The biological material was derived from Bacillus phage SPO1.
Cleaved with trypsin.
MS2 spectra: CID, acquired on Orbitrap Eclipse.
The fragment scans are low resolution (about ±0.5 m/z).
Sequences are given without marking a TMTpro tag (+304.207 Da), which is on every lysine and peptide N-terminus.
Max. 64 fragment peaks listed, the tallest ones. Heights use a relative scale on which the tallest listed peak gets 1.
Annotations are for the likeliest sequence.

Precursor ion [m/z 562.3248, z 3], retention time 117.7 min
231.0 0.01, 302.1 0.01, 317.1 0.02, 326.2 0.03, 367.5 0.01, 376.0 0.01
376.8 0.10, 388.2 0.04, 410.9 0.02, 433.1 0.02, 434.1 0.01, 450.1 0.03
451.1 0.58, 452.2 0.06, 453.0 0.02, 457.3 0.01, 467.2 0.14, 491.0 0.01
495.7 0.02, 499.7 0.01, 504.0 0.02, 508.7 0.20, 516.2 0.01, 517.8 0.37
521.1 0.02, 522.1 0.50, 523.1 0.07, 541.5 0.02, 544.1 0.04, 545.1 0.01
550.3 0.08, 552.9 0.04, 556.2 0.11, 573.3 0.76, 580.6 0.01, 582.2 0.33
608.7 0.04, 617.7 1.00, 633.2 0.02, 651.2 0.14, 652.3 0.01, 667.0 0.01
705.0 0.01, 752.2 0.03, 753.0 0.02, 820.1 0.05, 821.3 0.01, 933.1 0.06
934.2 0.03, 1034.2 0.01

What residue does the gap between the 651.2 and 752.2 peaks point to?
The match is threonine (T): gap 101.0, residue mass 101.0.

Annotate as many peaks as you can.
451.1 -> y1 +K, 522.1 -> y2 +A, 651.2 -> y3 +E, 326.2 -> y3++, 752.2 -> y4 +T, 376.8 -> y4++, 467.2 -> b6++, 517.8 -> b7++ +T, 582.2 -> b8++ +E, 617.7 -> b9++ +A, 504.0 -> y2-H2O, 508.7 -> b7-H2O++, 573.3 -> b8-H2O++, 608.7 -> b9-H2O++, 556.2 -> precursor-H2O+++, 452.2 -> y1 13C, 523.1 -> y2 13C, 652.3 -> y3 13C

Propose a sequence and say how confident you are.
ASLEDLTEAK 0.99